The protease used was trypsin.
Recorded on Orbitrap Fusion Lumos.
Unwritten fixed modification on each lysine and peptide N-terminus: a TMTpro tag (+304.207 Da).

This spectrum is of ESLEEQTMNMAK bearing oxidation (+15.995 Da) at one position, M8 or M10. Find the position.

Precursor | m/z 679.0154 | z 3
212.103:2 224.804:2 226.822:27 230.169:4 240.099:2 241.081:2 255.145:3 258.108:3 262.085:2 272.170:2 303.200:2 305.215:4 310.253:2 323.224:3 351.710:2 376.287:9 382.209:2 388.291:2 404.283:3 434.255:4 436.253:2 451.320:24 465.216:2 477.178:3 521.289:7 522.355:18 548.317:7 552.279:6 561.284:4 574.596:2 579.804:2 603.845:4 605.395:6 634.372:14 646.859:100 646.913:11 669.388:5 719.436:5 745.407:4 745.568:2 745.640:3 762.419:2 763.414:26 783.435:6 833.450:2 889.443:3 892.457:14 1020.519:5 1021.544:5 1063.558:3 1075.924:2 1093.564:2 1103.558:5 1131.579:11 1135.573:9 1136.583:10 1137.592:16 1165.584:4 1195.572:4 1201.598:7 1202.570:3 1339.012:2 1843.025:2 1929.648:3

The ion evidence from y3 at 669.388 and y4 at 783.435 matches a modified M10 and not a modification on M8. The site is M10, that is, ESLEEQTMNM[+15.9949]AK.

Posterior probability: 0.99
Labelled peaks: 305.22 -> tag ion | 434.26 -> b1 | 451.32 -> y1 | 521.29 -> b2 | 522.36 -> y2 | 605.40 -> y3-64 | 634.37 -> b3 | 669.39 -> y3 | 719.44 -> y4-64 | 745.41 -> b4-18 | 763.41 -> b4 | 783.44 -> y4 | 892.46 -> b5 | 1020.52 -> b6 | 1103.56 -> b7-18